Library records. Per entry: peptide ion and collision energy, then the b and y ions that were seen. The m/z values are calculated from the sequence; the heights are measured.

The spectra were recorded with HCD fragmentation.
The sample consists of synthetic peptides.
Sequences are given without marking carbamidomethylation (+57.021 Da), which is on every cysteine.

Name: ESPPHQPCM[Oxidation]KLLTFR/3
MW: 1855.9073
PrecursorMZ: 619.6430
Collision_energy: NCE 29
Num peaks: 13
175.119 14 y1
217.082 14 b2
423.235 29 y3
462.770 4 y7++
536.319 71 y4
591.312 75 y9++
649.403 64 y5
655.341 14 y10++
723.871 50 y11++
772.397 100 y12++
777.498 21 y6
820.924 96 y13++
1181.617 21 y9

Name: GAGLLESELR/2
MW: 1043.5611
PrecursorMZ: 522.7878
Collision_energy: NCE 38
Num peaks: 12
129.066 14 b2
175.119 21 y1
186.087 32 b3
288.203 32 y2
299.171 14 b4
373.706 1 y6++
417.246 4 y3
504.278 44 y4
633.320 75 y5
746.404 100 y6
859.488 8 y7
916.510 21 y8

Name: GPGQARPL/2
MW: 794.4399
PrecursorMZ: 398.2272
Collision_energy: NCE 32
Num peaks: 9
155.081 21 b2
212.103 6 b3
229.155 15 y2
340.162 1 b4
369.716 17 y7++
385.256 5 y3
456.293 33 y4
584.352 17 y5
641.373 100 y6

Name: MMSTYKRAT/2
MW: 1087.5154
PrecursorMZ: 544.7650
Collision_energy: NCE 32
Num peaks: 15
120.066 2 y1
263.088 15 b2
319.685 2 y5++
347.204 6 y3
350.120 5 b3
370.208 6 y6++
413.725 24 y7++
449.717 2 b7++
475.299 11 y4
479.245 22 y8++
485.236 2 b8++
638.362 21 y5
739.410 23 y6
826.442 100 y7
957.482 26 y8

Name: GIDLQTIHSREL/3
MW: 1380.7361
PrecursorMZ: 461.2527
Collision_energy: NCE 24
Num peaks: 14
132.102 3 y1
171.113 12 b2
286.140 3 b3
428.238 3 y7++
483.256 3 b9++
492.267 7 y8++
504.278 3 y4
548.809 12 y9++
606.323 100 y10++
625.828 1 b11++
641.337 8 y5
754.421 2 y6
855.468 5 y7
983.527 1 y8

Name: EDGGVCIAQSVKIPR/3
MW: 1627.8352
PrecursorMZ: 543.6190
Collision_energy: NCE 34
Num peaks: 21
175.119 7 y1
245.077 6 b2
272.172 37 y2
350.229 6 y6++
359.120 3 b4
385.256 17 y3
414.259 9 y7++
449.777 52 y8++
506.319 36 y9++
513.351 24 y4
586.334 100 y10++
612.419 14 y5
635.869 9 y11++
664.379 6 y12++
692.890 13 y13++
699.451 41 y6
750.404 5 y14++
827.510 27 y7
898.547 59 y8
1011.631 8 y9
1171.662 4 y10

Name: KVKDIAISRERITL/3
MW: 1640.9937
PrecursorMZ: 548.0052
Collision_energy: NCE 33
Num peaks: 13
132.102 9 y1
228.171 8 b2
233.150 3 y2
471.293 1 b4
494.301 1 y8++
502.335 2 y4
529.819 8 y9++
586.362 36 y10++
631.377 1 y5
643.875 29 y11++
655.414 1 b6
707.922 100 y12++
757.457 60 y13++

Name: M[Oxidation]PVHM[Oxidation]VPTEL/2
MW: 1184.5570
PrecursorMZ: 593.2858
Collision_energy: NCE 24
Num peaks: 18
132.102 10 y1
245.095 2 b2
261.145 8 y2
344.164 2 b3
362.192 3 y3
364.167 7 b6++
412.693 8 b7++
459.245 66 y4
463.217 18 b8++
481.223 3 b4
527.738 61 b9++
558.313 2 y5
628.258 7 b5
727.327 100 b6
824.379 4 b7
842.408 3 y7
925.427 26 b8
1054.470 19 b9

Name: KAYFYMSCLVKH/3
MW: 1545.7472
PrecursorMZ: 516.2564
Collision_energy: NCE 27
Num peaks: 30
156.077 100 y1
200.139 10 b2
248.666 8 y4++
284.172 29 y2
328.681 21 y5++
337.171 2 b5++
363.203 10 b3
372.197 43 y6++
383.240 33 y3
402.691 4 b6++
437.717 20 y7++
446.207 8 b7++
496.324 38 y4
510.271 70 b4
519.249 31 y8++
592.783 38 y9++
656.355 42 y5
673.334 100 b5
674.315 89 y10++
696.346 2 b11++
709.833 90 y11++
743.387 83 y6
804.375 28 b6
874.427 28 y7
891.407 11 b7
1037.491 16 y8
1051.438 8 b8
1164.522 4 b9
1184.559 4 y9
1263.590 6 b10

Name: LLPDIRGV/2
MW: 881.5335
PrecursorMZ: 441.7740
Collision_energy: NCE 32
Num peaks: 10
118.086 3 y1
175.108 4 y2
227.175 11 b2
328.690 100 y6++
331.209 3 y3
385.232 1 y7++
444.293 81 y4
559.320 44 y5
656.373 79 y6
769.457 2 y7

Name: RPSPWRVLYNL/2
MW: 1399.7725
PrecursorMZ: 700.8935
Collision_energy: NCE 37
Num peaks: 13
132.102 29 y1
246.145 25 y2
254.161 33 b2
341.193 12 b3
390.717 54 b6++
440.251 12 b7++
496.793 12 b8++
578.325 42 b9++
624.325 25 b5
635.346 58 b10++
1060.594 50 y8
1147.626 29 y9
1244.679 100 y10

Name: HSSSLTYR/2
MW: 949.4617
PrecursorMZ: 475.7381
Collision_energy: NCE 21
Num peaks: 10
175.119 6 y1
225.098 64 b2
312.130 4 b3
439.230 4 y3
552.314 3 y4
613.294 2 b6
639.346 11 y5
726.378 84 y6
776.357 3 b7
813.410 100 y7

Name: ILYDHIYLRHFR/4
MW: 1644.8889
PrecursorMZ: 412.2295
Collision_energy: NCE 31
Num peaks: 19
175.119 26 y1
227.175 8 b2
308.177 2 y4++
322.187 3 y2
364.719 4 y5++
381.217 60 y8+++
390.239 3 b3
419.560 26 y9+++
446.251 42 y6++
459.246 8 y3
473.914 69 y10+++
502.793 64 y7++
511.609 28 y11+++
571.323 100 y8++
615.347 1 y4
628.836 98 y9++
642.325 2 b5
710.368 44 y10++
891.495 1 y6